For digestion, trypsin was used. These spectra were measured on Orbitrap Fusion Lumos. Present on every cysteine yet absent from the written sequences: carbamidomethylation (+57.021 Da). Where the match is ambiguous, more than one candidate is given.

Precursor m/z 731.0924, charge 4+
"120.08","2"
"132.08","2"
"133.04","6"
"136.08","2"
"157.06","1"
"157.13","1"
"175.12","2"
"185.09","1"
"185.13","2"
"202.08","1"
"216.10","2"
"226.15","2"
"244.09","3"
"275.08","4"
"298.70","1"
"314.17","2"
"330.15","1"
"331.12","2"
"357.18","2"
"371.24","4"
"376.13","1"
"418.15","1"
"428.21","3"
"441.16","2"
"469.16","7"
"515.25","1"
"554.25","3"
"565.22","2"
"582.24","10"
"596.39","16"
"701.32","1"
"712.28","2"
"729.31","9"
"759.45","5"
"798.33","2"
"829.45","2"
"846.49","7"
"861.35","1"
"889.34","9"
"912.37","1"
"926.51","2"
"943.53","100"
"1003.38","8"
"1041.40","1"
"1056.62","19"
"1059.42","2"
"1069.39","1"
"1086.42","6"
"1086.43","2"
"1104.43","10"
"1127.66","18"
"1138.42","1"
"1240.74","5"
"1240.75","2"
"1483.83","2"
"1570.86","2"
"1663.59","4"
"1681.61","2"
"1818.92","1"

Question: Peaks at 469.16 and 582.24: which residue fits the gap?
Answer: Measured gap 113.08 versus residue mass 113.08: a match to leucine or isoleucine (L/I).

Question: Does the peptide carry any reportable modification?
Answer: No, none to report.

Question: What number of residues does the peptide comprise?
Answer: Length: 25 residues.

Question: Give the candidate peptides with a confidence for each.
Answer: NCGHIFCNTCSSNELALPSYPKPVR 0.99

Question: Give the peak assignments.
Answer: 120.08 -> immonium F; 133.04 -> immonium C(cam); 136.08 -> immonium Y; 157.13 -> int LA-CO; 175.12 -> y1; 185.09 -> int PS; 185.13 -> int LA; 202.08 -> int SN; 216.10 -> int NT; 226.15 -> int PK; 244.09 -> int NE; 275.08 -> b2; 298.70 -> y5++; 314.17 -> int ELA; 331.12 -> int SNE; 357.18 -> int NEL; 371.24 -> y3; 376.13 -> int CNT; 418.15 -> int SSNE; 428.21 -> int NELA; 441.16 -> a4; 469.16 -> b4; 554.25 -> a5; 565.22 -> b5-NH3; 582.24 -> b5; 596.39 -> y5; 701.32 -> a6; 712.28 -> b6-NH3; 729.31 -> b6; 759.45 -> y6; 829.45 -> y15++; 846.49 -> y7; 861.35 -> a7; 889.34 -> b7; 926.51 -> y8-NH3; 943.53 -> y8; 1003.38 -> b8; 1056.62 -> y9; 1086.43 -> b9-H2O; 1104.43 -> b9; 1127.66 -> y10; 1240.75 -> y11; 1483.83 -> y13; 1570.86 -> y14; 1663.59 -> b14-H2O; 1681.61 -> b14

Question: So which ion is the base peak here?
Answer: Ion: y8. m/z: 943.53. Corresponds to the last 8 residues (PSYPKPVR), charge 1+.

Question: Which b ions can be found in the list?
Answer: b2, b4, b5, b6, b7, b8, b9 and b14.

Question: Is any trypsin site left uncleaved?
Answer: No site was missed.